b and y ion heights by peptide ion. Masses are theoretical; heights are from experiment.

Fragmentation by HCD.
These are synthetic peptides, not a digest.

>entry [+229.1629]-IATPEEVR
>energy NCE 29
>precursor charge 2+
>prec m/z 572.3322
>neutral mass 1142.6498
m/e | Rel. Int. | Annotation
274.187 | 100 | y2
870.477 | 80 | b6
515.339 | 28 | b3
801.410 | 28 | y7
175.119 | 25 | y1
343.254 | 23 | b1
741.434 | 21 | b5
403.230 | 16 | y3
969.545 | 14 | b7
414.291 | 10 | b2
629.325 | 10 | y5
730.373 | 6 | y6
$$$$

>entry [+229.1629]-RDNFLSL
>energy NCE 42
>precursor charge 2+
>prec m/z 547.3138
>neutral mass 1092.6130
m/e | Rel. Int. | Annotation
381.708 | 100 | b4^2
219.134 | 73 | y2
132.102 | 57 | y1
762.410 | 55 | b4
438.250 | 52 | b5^2
481.766 | 36 | b6^2
615.341 | 34 | b3
501.298 | 20 | b2
386.271 | 18 | b1
875.494 | 14 | b5
962.526 | 5 | b6
$$$$

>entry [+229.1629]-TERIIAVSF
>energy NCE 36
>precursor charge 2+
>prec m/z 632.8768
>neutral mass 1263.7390
m/e | Rel. Int. | Annotation
457.287 | 100 | b6^2
506.821 | 76 | b7^2
550.337 | 74 | b8^2
253.118 | 69 | y2
913.567 | 57 | b6
166.086 | 56 | y1
421.768 | 42 | b5^2
1012.635 | 30 | b7
842.530 | 20 | b5
805.493 | 18 | y7
365.226 | 14 | b4^2
460.260 | 14 | b2
616.362 | 13 | b3
729.446 | 12 | b4
934.536 | 10 | y8
331.218 | 8 | b1
1099.667 | 7 | b8
$$$$

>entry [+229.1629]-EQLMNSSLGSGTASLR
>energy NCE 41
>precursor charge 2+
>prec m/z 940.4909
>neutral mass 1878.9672
m/e | Rel. Int. | Annotation
487.271 | 100 | b2
359.213 | 83 | b1
175.119 | 68 | y1
600.355 | 58 | b3
731.396 | 32 | b4
845.439 | 27 | b5
1019.503 | 20 | b7
932.471 | 18 | b6
748.395 | 17 | y8
1035.543 | 16 | y11
1149.586 | 15 | y12
1280.626 | 15 | y13
948.511 | 12 | y10
1132.587 | 12 | b8
1393.710 | 11 | y14
1521.769 | 10 | y15
288.203 | 9 | y2
861.479 | 9 | y9
375.235 | 8 | y3
446.272 | 8 | y4
604.341 | 8 | y6
691.373 | 6 | y7
1189.608 | 4 | b9
$$$$

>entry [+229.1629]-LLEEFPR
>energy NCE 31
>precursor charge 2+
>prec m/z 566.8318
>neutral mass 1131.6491
m/e | Rel. Int. | Annotation
714.424 | 100 | b4
861.492 | 65 | b5
419.240 | 64 | y3
585.381 | 47 | b3
548.283 | 38 | y4
790.409 | 37 | y6
343.254 | 30 | b1
175.119 | 24 | y1
272.172 | 18 | y2
456.338 | 15 | b2
677.325 | 12 | y5
958.545 | 10 | b6
$$$$

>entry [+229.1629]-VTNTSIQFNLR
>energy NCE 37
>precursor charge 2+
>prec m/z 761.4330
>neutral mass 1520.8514
m/e | Rel. Int. | Annotation
329.239 | 100 | b1
175.119 | 98 | y1
732.409 | 95 | b5
1193.627 | 86 | y10
845.493 | 49 | b6
973.552 | 47 | b7
430.286 | 38 | b2
645.377 | 34 | b4
544.329 | 30 | b3
1092.580 | 29 | y9
877.489 | 26 | y7
288.203 | 21 | y2
549.314 | 19 | y4
677.373 | 19 | y5
978.537 | 19 | y8
402.246 | 14 | y3
790.457 | 14 | y6
1234.663 | 12 | b9
1120.620 | 11 | b8
$$$$